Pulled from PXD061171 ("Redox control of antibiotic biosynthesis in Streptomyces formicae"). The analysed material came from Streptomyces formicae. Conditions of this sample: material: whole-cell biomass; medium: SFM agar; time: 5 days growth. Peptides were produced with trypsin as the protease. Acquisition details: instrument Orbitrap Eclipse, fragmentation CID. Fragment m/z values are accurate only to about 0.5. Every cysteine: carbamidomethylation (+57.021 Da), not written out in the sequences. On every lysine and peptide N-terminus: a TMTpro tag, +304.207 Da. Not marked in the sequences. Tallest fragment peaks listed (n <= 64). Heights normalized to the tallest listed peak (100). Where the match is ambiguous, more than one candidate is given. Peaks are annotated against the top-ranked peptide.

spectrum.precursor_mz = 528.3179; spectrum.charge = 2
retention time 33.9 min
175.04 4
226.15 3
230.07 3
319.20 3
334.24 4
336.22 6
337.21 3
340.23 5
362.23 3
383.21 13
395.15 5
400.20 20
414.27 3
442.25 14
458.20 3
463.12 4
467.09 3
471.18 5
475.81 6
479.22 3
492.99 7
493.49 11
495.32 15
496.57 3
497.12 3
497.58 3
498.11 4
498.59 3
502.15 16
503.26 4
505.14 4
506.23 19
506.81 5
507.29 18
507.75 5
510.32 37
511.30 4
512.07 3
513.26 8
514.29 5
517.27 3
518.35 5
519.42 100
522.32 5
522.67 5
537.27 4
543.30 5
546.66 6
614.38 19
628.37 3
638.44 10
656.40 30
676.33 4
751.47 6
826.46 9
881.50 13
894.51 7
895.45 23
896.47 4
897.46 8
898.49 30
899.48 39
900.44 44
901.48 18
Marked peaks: 175.04: y1; 383.21: y4-NH3; 400.20: y4; 414.27: a1; 442.25: b1; 495.32: y5-H2O; 513.26: y5; 519.42: p-H2O(2+); 543.30: b2; 614.38: y6; 628.37: a3; 638.44: b3-H2O; 656.40: b3; 881.50: b6
Matches:
#1 HTIPGAR	highly likely
Mods: only the fixed ones | Elemental formula: C40[13C]7H79N13[15N]2O12 | Backbone bonds with an ion: 4 of 6 | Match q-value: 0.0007 | From protein: N-formylglutamate deformylase (KY5_0418, A0A291Q1S2) | Position in protein: 242-248 | Organism: Streptomyces formicae | Measured neutral mass: 1054.621 Da